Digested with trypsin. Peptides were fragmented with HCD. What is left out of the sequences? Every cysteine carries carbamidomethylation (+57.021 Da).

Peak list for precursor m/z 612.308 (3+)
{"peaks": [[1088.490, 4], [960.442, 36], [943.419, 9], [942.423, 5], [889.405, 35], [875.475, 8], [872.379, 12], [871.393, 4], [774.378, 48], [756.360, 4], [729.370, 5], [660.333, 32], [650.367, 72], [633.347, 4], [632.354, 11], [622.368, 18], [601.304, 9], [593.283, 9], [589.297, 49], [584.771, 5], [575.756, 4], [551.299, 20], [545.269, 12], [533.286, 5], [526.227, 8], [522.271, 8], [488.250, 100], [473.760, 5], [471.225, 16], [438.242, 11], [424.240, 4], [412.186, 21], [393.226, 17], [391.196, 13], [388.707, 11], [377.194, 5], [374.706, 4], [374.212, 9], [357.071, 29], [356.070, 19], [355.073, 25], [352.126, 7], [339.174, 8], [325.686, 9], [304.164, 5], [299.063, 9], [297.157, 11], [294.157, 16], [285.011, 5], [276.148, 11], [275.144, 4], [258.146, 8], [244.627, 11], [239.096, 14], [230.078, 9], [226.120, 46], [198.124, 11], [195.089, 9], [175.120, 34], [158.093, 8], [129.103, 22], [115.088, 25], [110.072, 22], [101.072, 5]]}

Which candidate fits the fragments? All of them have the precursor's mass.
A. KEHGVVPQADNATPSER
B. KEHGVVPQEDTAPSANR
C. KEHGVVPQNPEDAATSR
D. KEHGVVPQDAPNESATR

A, namely KEHGVVPQADNATPSER. Totals of matched b and y ions: 19 for A, 12 for B, 12 for C and 13 for D.

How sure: 0.99
Marked peaks:
* 101.072 = Imm-Q
* 110.072 = Imm-H
* 158.093 = y1-NH3
* 175.120 = y1
* 195.089 = int(HG)
* 198.124 = int(PQ-CO)
* 226.120 = int(PQ)
* 230.078 = int(DN)
* 244.627 = y4^2+
* 258.146 = b2
* 294.157 = int(HGV)
* 297.157 = int(PQA)
* 304.164 = y2
* 325.686 = b6^2+
* 374.212 = b7^2+
* 377.194 = b3-H2O
* 391.196 = y3
* 393.226 = int(HGVV)
* 412.186 = int(PQAD)
* 438.242 = b8^2+
* 471.225 = y4-NH3
* 473.760 = b9^2+
* 488.250 = y4
* 522.271 = b10-H2O^2+
* 526.227 = int(PQADN)
* 533.286 = b5-H2O
* 551.299 = b5
* 584.771 = y11-NH3^2+
* 589.297 = y5
* 593.283 = y11^2+
* 622.368 = a6
* 632.354 = b6-H2O
* 650.367 = b6
* 660.333 = y6
* 756.360 = y7-H2O
* 774.378 = y7
* 871.393 = y8-H2O
* 872.379 = y8-NH3
* 875.475 = b8
* 889.405 = y8
* 942.423 = y9-H2O
* 943.419 = y9-NH3
* 960.442 = y9